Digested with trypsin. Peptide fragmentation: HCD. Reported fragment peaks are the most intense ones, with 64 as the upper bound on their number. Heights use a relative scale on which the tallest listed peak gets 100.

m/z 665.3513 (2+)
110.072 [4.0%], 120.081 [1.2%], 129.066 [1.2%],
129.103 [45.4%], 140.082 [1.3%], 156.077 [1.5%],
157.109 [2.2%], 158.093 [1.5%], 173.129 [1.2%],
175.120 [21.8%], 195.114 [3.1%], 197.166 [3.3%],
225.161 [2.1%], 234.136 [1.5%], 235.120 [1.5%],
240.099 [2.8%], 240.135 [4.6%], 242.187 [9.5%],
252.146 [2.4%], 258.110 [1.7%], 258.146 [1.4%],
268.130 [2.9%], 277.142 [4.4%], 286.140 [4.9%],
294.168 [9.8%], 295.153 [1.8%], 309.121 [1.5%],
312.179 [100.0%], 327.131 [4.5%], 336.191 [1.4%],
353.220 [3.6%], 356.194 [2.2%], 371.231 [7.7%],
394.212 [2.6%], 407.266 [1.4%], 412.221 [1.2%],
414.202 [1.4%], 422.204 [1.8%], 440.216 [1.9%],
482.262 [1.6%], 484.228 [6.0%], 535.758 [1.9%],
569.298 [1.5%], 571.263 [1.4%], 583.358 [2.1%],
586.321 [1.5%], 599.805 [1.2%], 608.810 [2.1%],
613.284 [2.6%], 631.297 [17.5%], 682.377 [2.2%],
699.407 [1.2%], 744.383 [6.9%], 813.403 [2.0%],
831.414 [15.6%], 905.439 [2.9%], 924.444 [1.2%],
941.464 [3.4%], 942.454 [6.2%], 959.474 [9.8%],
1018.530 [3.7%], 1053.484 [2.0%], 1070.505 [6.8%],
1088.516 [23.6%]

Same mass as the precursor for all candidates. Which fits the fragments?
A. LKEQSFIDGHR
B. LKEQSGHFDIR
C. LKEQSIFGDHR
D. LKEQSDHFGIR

C, i.e. LKEQSIFGDHR.

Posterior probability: 99%
Assigned peaks: y1 175.12; y2 312.18; y4 484.23; y5 631.30; y6 744.38; y7 831.41; y8 959.47; y9 1088.52; y10++ 608.81; b2 242.19; b3 371.23; b5 586.32; b6 699.41; b9 1018.53; y1-H2O 157.11; y1-NH3 158.09; y2-H2O 294.17; y2-NH3 295.15; y5-H2O 613.28; y7-H2O 813.40; y8-H2O 941.46; y8-NH3 942.45; y9-H2O 1070.51; y9-H2O++ 535.76; y10-H2O++ 599.81; b2-NH3 225.16; b3-H2O 353.22; b4-NH3 482.26; b5-NH3 569.30; b6-NH3 682.38; internal-EQ-H2O 240.10; internal-KE-H2O 240.14; internal-EQ 258.11; internal-KE 258.15; imm. H 110.07; imm. F 120.08